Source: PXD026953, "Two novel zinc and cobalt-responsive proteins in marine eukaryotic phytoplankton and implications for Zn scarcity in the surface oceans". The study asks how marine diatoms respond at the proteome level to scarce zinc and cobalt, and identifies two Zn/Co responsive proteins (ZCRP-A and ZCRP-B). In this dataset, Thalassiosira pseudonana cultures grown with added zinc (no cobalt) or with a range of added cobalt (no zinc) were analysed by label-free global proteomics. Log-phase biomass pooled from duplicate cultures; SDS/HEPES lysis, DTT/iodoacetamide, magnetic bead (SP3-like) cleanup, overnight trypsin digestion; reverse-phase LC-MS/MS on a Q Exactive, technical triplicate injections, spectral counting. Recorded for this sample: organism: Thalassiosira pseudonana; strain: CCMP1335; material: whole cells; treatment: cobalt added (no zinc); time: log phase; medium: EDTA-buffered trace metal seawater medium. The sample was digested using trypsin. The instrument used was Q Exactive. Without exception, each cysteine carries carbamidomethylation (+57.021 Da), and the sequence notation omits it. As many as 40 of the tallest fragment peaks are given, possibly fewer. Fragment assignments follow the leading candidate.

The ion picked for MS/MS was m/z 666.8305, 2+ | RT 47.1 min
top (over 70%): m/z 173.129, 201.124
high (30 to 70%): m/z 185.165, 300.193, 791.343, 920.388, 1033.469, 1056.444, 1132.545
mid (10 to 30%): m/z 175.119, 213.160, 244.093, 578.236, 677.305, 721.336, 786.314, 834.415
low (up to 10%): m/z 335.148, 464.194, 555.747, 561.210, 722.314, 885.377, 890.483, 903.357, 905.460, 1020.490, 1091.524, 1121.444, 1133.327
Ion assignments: 173.129 [a2], 175.119 [y1], 185.165 [int VI-CO], 201.124 [b2], 213.160 [int VI], 244.093 [int EN], 300.193 [b3], 335.148 [y2], 464.194 [y3], 561.210 [y4-NH3], 578.236 [y4], 677.305 [y5], 791.343 [y6], 903.357 [y7-NH3], 920.388 [y7], 1033.469 [y8], 1132.545 [y9]
Sequence: TVVIENVNECR (prob. 99%)
Modified residues: only the fixed ones | Elemental formula: C54H93N17O20S | Error: -2.9 ppm | Cleavages seen: 9 of 10 | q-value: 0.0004 | Measured neutral mass: 1331.646 Da | Order taken from the database: T1-V2